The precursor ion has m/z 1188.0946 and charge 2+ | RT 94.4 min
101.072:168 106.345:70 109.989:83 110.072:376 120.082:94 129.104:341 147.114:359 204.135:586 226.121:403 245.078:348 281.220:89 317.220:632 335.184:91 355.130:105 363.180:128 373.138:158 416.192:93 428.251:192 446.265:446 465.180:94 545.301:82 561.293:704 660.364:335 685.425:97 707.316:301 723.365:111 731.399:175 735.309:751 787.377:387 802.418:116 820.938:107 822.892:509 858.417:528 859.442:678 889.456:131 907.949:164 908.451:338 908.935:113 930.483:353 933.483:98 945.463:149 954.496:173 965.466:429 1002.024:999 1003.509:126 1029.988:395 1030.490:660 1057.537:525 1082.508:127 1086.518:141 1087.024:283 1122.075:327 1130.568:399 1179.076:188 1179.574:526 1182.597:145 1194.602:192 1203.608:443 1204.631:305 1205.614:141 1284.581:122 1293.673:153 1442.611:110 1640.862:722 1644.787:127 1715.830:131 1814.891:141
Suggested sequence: DEQPQHPLHVTYAGAAVDELGK
Confidence: secure, 99%
Modified residues: none
Elemental formula: C104H159N29O35
Calculated monoisotopic mass: 2374.1553 Da
Share of listed intensity explained: 86%
Protein: Phosphatidylethanolamine-binding protein 1 (PEBP1, P30086)
Location: 18-39
Taxon: Homo sapiens
Neutral mass: 2374.175 Da
Stretches of unproven order: P4-Q5, P7-L8, T11-Y12
Peak assignments: 101.072 immonium Q | 110.072 immonium H | 129.104 y1-H2O | 147.114 y1 | 204.135 y2 | 226.121 QP internal | 245.078 b2 | 317.220 y3 | 355.130 b3-H2O | 363.180 PQH internal | 373.138 b3 | 428.251 y4-H2O | 446.265 y4 | 561.293 y5 | 660.364 y6 | 707.316 a6 | 731.399 y7 | 735.309 b6 | 787.377 b14++ | 802.418 y8 | 820.938 y16++ | 822.892 b15++ | 858.417 b16++ | 859.442 y9 | 889.456 y17++ | 907.949 b17++ | 908.451 b17++ isotope | 930.483 y10 | 945.463 b8 | 965.466 b18++ | 1002.024 y19++ | 1029.988 b19++ | 1030.490 b19++ isotope | 1057.537 y20-NH3++ | 1082.508 b9 | 1086.518 b20++ | 1087.024 b20++ isotope | 1122.075 y21-NH3++ | 1130.568 y21++ | 1179.076 parent-H2O++ | 1179.574 parent-NH3++ | 1194.602 y12 | 1293.673 y13 | 1640.862 y16 | 1644.787 b15 | 1715.830 b16 | 1814.891 b17

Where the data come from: The sample was taken from Homo sapiens. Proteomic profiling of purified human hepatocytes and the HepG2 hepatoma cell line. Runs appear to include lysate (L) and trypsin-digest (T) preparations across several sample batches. The sample: method: Q Exactive, LC-MS/MS. Fragmentation was carried out by HCD.